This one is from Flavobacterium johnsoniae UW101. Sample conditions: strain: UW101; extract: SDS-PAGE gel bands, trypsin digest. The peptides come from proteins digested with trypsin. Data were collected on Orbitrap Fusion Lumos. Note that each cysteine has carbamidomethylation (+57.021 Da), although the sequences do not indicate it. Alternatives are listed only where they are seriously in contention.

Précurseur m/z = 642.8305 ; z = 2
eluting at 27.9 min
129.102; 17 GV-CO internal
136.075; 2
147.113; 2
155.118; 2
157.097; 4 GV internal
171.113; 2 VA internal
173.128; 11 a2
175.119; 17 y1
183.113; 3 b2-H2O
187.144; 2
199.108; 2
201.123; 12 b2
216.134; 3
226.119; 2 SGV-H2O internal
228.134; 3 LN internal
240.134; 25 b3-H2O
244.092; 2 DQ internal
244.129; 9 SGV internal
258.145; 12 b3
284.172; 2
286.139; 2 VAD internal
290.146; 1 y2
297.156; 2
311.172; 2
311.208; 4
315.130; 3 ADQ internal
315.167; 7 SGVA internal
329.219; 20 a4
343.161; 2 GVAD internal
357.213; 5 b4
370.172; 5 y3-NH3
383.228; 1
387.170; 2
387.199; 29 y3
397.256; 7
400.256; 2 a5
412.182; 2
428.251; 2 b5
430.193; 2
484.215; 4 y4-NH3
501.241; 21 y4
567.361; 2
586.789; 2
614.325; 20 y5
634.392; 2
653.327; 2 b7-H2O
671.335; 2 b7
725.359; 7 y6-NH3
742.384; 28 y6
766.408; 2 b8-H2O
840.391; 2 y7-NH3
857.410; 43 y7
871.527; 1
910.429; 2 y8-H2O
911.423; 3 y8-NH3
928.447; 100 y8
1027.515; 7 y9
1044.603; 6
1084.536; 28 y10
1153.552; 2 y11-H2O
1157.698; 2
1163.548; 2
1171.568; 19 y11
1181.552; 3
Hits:
#1 LSGVADQLNPDR [99%]
PTMs: none; Chemical formula: C53H89N17O20; Calculated monoisotopic mass: 1283.6470 Da; Intensity explained: 90%; Protein: Secretion system C-terminal sorting domain-containing protein (Fjoh_2150, A5FHZ4); Protein positions: 140-151; Protein's organism: Flavobacterium johnsoniae; Peptide ends: one end was not made by the enzyme